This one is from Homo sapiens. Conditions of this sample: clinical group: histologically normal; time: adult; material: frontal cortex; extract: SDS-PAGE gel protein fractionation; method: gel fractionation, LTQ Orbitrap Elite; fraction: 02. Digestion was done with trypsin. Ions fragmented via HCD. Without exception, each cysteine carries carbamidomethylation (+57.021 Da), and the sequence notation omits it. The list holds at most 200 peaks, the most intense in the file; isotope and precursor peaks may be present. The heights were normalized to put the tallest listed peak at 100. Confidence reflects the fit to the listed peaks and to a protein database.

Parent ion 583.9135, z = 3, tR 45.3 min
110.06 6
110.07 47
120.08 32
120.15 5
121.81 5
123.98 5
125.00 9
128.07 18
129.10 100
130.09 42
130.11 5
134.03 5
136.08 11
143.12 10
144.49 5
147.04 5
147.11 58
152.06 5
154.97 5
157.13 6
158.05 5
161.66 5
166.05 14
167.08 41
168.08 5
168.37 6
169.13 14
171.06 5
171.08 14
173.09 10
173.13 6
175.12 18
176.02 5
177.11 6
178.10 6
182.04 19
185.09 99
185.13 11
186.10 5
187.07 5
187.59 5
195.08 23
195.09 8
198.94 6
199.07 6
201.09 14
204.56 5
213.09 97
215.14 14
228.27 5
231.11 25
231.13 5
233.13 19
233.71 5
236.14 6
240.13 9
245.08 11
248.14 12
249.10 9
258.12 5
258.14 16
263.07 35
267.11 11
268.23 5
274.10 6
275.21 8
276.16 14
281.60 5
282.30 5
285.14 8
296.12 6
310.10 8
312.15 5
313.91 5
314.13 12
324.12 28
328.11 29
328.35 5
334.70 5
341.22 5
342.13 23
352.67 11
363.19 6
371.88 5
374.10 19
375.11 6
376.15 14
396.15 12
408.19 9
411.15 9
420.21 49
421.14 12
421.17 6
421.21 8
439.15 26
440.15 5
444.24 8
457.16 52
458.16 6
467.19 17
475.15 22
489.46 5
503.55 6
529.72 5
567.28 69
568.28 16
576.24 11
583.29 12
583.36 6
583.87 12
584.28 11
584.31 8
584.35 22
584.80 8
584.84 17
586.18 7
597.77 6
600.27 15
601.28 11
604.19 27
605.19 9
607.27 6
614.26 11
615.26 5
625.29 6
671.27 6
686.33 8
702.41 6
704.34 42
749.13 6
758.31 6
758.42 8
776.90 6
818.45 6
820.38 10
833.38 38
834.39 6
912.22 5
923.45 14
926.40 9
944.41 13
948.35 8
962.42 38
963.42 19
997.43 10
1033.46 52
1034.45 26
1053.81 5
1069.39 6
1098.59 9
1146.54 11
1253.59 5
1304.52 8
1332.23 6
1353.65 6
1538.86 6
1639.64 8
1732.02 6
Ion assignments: y_1 +K (147.11); y_2 +E (276.16); y_3 +S (363.19); y_4 +G (420.21); y_5 +F (567.28); y_6 +H (704.34); y_6^2+ (352.67); y_7 +E (833.38); y_8 +E (962.42); y_9 +A (1033.46); y_10 +I (1146.54); b_5 (604.19); y_1-18 (129.10); y_1-17 (130.09); y_2-18 (258.14); y_3-18^2+ (173.09); y_6-18 (686.33); y_7-18^2+ (408.19); y_8-18 (944.41); b_5-18 (586.18); a_2 (201.09); GSE internal (274.10); EEH internal (396.15); FGSE internal (421.17); AEEH internal (467.19); H immonium (110.07); F immonium (120.08); y_1-18 isotope (130.11); y_4 isotope (421.21); y_5 isotope (568.28); b_5 isotope (605.19); y_7 isotope (834.39); y_8 isotope (963.42); y_9 isotope (1034.45)
Assignment: (+42.01)-EGEDMIAEEHFGSEK (99%)
Formula: C73H108N18O30S
Matched intensity: 37%
Source protein: Spectrin beta chain, non-erythrocytic 1 (SPTBN1, Q01082)
Protein positions: 700-714
Organism: Homo sapiens
Stretches of unproven order: E1-M5